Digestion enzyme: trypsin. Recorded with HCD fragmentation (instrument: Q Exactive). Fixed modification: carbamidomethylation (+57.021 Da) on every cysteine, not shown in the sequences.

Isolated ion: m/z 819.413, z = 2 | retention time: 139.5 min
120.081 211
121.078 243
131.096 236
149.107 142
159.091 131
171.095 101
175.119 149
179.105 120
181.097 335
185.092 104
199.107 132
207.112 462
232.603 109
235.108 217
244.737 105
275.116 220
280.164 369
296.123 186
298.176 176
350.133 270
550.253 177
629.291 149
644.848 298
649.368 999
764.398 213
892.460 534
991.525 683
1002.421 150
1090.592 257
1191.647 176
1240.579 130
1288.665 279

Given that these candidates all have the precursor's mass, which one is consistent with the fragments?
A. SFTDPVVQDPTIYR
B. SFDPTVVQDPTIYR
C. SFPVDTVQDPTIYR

B fits best. The number of matched b and y ions is 7 for A, 10 for B and 6 for C.

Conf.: 0.99
Ion assignments: 120.08 = immonium F | 175.12 = y1 | 181.10 = internal-PT-H2O | 199.11 = internal-PT | 207.11 = a2 | 235.11 = b2 | 280.16 = internal-PTV-H2O | 298.18 = internal-PTV | 350.13 = b3 | 629.29 = b6-H2O | 644.85 = y11(2+) | 649.37 = y5 | 764.40 = y6 | 892.46 = y7 | 991.53 = y8 | 1090.59 = y9 | 1191.65 = y10